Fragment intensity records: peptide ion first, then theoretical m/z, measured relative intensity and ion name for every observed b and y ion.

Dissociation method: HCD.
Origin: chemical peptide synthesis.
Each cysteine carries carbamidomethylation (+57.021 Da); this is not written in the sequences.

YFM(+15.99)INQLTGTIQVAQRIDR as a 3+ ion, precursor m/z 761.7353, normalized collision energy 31
(175.12 m/z, 18.0) "y1"
(311.14 m/z, 13.0) "b2"
(429.25 m/z, 1.0) "y7++"
(458.17 m/z, 26.0) "b3"
(493.28 m/z, 2.0) "y8++"
(549.82 m/z, 1.0) "y9++"
(571.26 m/z, 2.0) "b4"
(600.35 m/z, 2.0) "y10++"
(628.86 m/z, 17.0) "y11++"
(679.38 m/z, 41.0) "y12++"
(685.30 m/z, 2.0) "b5"
(735.92 m/z, 39.0) "y13++"
(799.95 m/z, 34.0) "y14++"
(813.36 m/z, 1.0) "b6"
(856.97 m/z, 100.0) "y15++"
(913.52 m/z, 64.0) "y16++"
(987.03 m/z, 31.0) "y17++"
(1060.57 m/z, 2.0) "y18++"

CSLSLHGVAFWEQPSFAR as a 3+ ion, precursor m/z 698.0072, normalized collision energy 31
(175.12 m/z, 6.0) "y1"
(246.16 m/z, 5.0) "y2"
(248.07 m/z, 6.0) "b2"
(289.16 m/z, 15.0) "y5++"
(361.15 m/z, 3.0) "b3"
(378.18 m/z, 5.0) "b7++"
(393.22 m/z, 4.0) "y3"
(427.71 m/z, 3.0) "b8++"
(463.23 m/z, 7.0) "b9++"
(480.26 m/z, 9.0) "y4"
(561.27 m/z, 3.0) "b5"
(577.31 m/z, 100.0) "y5"
(629.81 m/z, 4.0) "b11++"
(694.33 m/z, 4.0) "b12++"
(698.33 m/z, 13.0) "b6"
(705.37 m/z, 31.0) "y6"
(755.35 m/z, 7.0) "b7"
(766.38 m/z, 2.0) "y13++"
(834.41 m/z, 34.0) "y7"
(854.42 m/z, 15.0) "b8"
(866.43 m/z, 1.0) "y15++"
(922.98 m/z, 1.0) "y16++"
(925.46 m/z, 28.0) "b9"
(1020.49 m/z, 13.0) "y8"
(1072.52 m/z, 29.0) "b10"
(1167.56 m/z, 4.0) "y9"
(1238.60 m/z, 3.0) "y10"
(1258.60 m/z, 7.0) "b11"
(1387.65 m/z, 5.0) "b12"

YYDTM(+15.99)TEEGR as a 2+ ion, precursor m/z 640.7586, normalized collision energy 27
(175.12 m/z, 2.0) "y1"
(232.14 m/z, 10.0) "y2"
(327.13 m/z, 24.0) "b2"
(361.18 m/z, 8.0) "y3"
(420.18 m/z, 5.0) "y7++"
(442.16 m/z, 16.0) "b3"
(477.70 m/z, 2.0) "y8++"
(490.23 m/z, 9.0) "y4"
(543.21 m/z, 5.0) "b4"
(559.23 m/z, 11.0) "y9++"
(591.27 m/z, 24.0) "y5"
(690.24 m/z, 2.0) "b5"
(738.31 m/z, 16.0) "y6"
(839.36 m/z, 28.0) "y7"
(954.38 m/z, 100.0) "y8"
(1117.45 m/z, 16.0) "y9"

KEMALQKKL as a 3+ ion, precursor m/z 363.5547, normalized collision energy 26
(132.10 m/z, 21.5) "y1"
(258.14 m/z, 12.3) "b2"
(260.20 m/z, 56.9) "y2"
(315.22 m/z, 20.0) "y5++"
(350.74 m/z, 9.2) "y6++"
(388.29 m/z, 64.6) "y3"
(389.19 m/z, 23.1) "b3"
(415.23 m/z, 7.7) "b7++"
(416.26 m/z, 35.4) "y7++"
(460.22 m/z, 96.9) "b4"
(479.28 m/z, 16.9) "b8++"
(480.78 m/z, 100.0) "y8++"
(516.35 m/z, 63.1) "y4"
(573.31 m/z, 33.8) "b5"
(629.43 m/z, 26.2) "y5"
(700.47 m/z, 35.4) "y6"
(701.37 m/z, 6.2) "b6"
(829.46 m/z, 18.5) "b7"

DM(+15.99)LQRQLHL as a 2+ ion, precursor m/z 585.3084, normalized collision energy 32
(132.10 m/z, 2.0) "y1"
(263.07 m/z, 27.0) "b2"
(269.16 m/z, 88.0) "y2"
(376.15 m/z, 5.0) "b3"
(382.24 m/z, 5.0) "y3"
(394.69 m/z, 16.0) "b6++"
(397.74 m/z, 4.0) "y6++"
(451.23 m/z, 3.0) "b7++"
(454.28 m/z, 9.0) "y7++"
(510.30 m/z, 3.0) "y4"
(519.76 m/z, 30.0) "b8++"
(527.79 m/z, 14.0) "y8++"
(660.31 m/z, 11.0) "b5"
(666.40 m/z, 15.0) "y5"
(788.37 m/z, 33.0) "b6"
(794.46 m/z, 23.0) "y6"
(901.46 m/z, 100.0) "b7"
(907.55 m/z, 25.0) "y7"
(1038.51 m/z, 4.0) "b8"

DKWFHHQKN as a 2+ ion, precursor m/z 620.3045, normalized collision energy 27
(133.06 m/z, 100.0) "y1"
(261.16 m/z, 29.0) "y2"
(430.21 m/z, 16.0) "b3"
(490.23 m/z, 17.0) "b7++"
(498.74 m/z, 13.0) "y7++"
(526.27 m/z, 24.0) "y4"
(554.28 m/z, 99.0) "b8++"
(562.79 m/z, 40.0) "y8++"
(577.28 m/z, 11.0) "b4"
(663.33 m/z, 18.0) "y5"
(714.34 m/z, 20.0) "b5"
(810.40 m/z, 24.0) "y6"
(851.39 m/z, 17.0) "b6"
(979.45 m/z, 19.0) "b7"
(996.48 m/z, 45.0) "y7"

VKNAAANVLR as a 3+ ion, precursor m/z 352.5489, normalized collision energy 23
(175.12 m/z, 20.0) "y1"
(194.14 m/z, 5.0) "y3++"
(207.13 m/z, 2.0) "b4++"
(228.17 m/z, 4.0) "b2"
(242.65 m/z, 25.0) "b5++"
(251.16 m/z, 9.0) "y4++"
(278.17 m/z, 13.0) "b6++"
(286.68 m/z, 7.0) "y5++"
(288.20 m/z, 89.0) "y2"
(335.19 m/z, 9.0) "b7++"
(342.21 m/z, 2.0) "b3"
(384.72 m/z, 1.0) "b8++"
(387.27 m/z, 62.0) "y3"
(413.25 m/z, 16.0) "b4"
(478.79 m/z, 32.0) "y9++"
(484.29 m/z, 72.0) "b5"
(501.31 m/z, 100.0) "y4"
(555.32 m/z, 77.0) "b6"
(572.35 m/z, 62.0) "y5"
(643.39 m/z, 5.0) "y6"
(669.37 m/z, 25.0) "b7"
(714.43 m/z, 3.0) "y7"
(768.44 m/z, 1.0) "b8"
(828.47 m/z, 3.0) "y8"

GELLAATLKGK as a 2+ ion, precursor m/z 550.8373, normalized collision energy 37
(147.11 m/z, 4.0) "y1"
(187.07 m/z, 100.0) "b2"
(204.13 m/z, 26.0) "y2"
(300.16 m/z, 89.0) "b3"
(309.20 m/z, 1.0) "y6++"
(332.23 m/z, 54.0) "y3"
(344.72 m/z, 2.0) "y7++"
(401.26 m/z, 4.0) "y8++"
(413.24 m/z, 5.0) "b4"
(445.31 m/z, 20.0) "y4"
(457.81 m/z, 2.0) "y9++"
(484.28 m/z, 2.0) "b5"
(546.36 m/z, 24.0) "y5"
(617.40 m/z, 47.0) "y6"
(688.44 m/z, 92.0) "y7"
(801.52 m/z, 37.0) "y8"
(914.60 m/z, 7.0) "y9"

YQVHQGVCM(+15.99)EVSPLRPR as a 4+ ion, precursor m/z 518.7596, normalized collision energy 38
(175.12 m/z, 27.7) "y1"
(272.17 m/z, 49.2) "y2"
(292.13 m/z, 55.4) "b2"
(319.71 m/z, 36.9) "y5++"
(357.17 m/z, 4.6) "b6++"
(363.22 m/z, 55.4) "y6++"
(391.20 m/z, 7.7) "b3"
(412.76 m/z, 86.1) "y7++"
(420.88 m/z, 4.6) "y10+++"
(477.28 m/z, 100.0) "y8++"
(528.26 m/z, 38.5) "b4"
(550.80 m/z, 33.8) "y9++"
(561.28 m/z, 16.9) "y14+++"
(630.81 m/z, 32.3) "y10++"
(638.41 m/z, 36.9) "y5"
(656.32 m/z, 9.2) "b5"
(708.86 m/z, 35.4) "y12++"
(713.34 m/z, 29.2) "b6"
(725.44 m/z, 41.5) "y6"
(772.89 m/z, 23.1) "y13++"
(812.40 m/z, 16.9) "b7"
(824.51 m/z, 13.8) "y7"
(953.55 m/z, 3.1) "y8"
(972.44 m/z, 3.1) "b8"

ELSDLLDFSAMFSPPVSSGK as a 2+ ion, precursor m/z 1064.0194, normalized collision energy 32
(147.11 m/z, 3.0) "y1"
(204.13 m/z, 6.0) "y2"
(243.13 m/z, 6.0) "b2"
(291.17 m/z, 5.0) "y3"
(330.17 m/z, 1.0) "b3"
(378.20 m/z, 17.0) "y4"
(445.19 m/z, 11.0) "b4"
(477.27 m/z, 2.0) "y5"
(558.28 m/z, 8.0) "b5"
(574.32 m/z, 12.0) "y6"
(671.36 m/z, 100.0) "b6"
(758.40 m/z, 24.0) "y8"
(786.39 m/z, 2.0) "b7"
(905.47 m/z, 10.0) "y9"
(1036.51 m/z, 8.0) "y10"
(1107.55 m/z, 8.0) "y11"
(1194.58 m/z, 10.0) "y12"
(1341.65 m/z, 5.0) "y13"
(1456.67 m/z, 6.0) "b13"
(1569.76 m/z, 2.0) "y15"

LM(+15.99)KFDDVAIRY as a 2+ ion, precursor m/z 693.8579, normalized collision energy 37
(182.08 m/z, 10.0) "y1"
(261.13 m/z, 17.0) "b2"
(338.18 m/z, 12.0) "y2"
(451.27 m/z, 6.0) "y3"
(522.30 m/z, 19.0) "y4"
(563.80 m/z, 11.0) "y9++"
(621.37 m/z, 66.0) "y5"
(637.32 m/z, 3.0) "y10++"
(736.40 m/z, 48.0) "y6"
(851.43 m/z, 60.0) "y7"
(998.49 m/z, 100.0) "y8"
(1126.59 m/z, 49.0) "y9"

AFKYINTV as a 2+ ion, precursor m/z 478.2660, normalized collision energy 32
(118.09 m/z, 80.0) "y1"
(219.11 m/z, 36.0) "b2"
(219.13 m/z, 100.0) "y2"
(333.18 m/z, 11.0) "y3"
(347.21 m/z, 23.0) "b3"
(369.20 m/z, 9.0) "b6++"
(419.73 m/z, 5.0) "b7++"
(446.26 m/z, 10.0) "y4"
(510.27 m/z, 86.0) "b4"
(623.36 m/z, 52.0) "b5"
(737.42 m/z, 97.0) "y6"
(838.45 m/z, 17.0) "b7"
(884.49 m/z, 11.0) "y7"

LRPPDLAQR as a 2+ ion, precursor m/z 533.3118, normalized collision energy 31
(175.12 m/z, 16.0) "y1"
(270.19 m/z, 45.0) "b2"
(350.19 m/z, 2.0) "y6++"
(382.23 m/z, 1.0) "b7++"
(398.72 m/z, 35.0) "y7++"
(476.77 m/z, 5.0) "y8++"
(487.30 m/z, 44.0) "y4"
(579.32 m/z, 36.0) "b5"
(602.33 m/z, 4.0) "y5"
(692.41 m/z, 5.0) "b6"
(699.38 m/z, 6.0) "y6"
(763.45 m/z, 9.0) "b7"
(796.43 m/z, 100.0) "y7"
(891.50 m/z, 11.0) "b8"

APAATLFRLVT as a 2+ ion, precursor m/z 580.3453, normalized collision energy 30
(120.07 m/z, 46.0) "y1"
(169.10 m/z, 83.0) "b2"
(240.13 m/z, 82.0) "b3"
(311.17 m/z, 37.0) "b4"
(414.74 m/z, 17.0) "b8++"
(471.28 m/z, 36.0) "b9++"
(488.32 m/z, 14.0) "y4"
(520.82 m/z, 16.0) "b10++"
(544.83 m/z, 65.0) "y10++"
(635.39 m/z, 54.0) "y5"
(748.47 m/z, 39.0) "y6"
(849.52 m/z, 100.0) "y7"
(920.56 m/z, 76.0) "y8"
(941.56 m/z, 19.0) "b9"
(991.59 m/z, 100.0) "y9"
(1088.65 m/z, 12.0) "y10"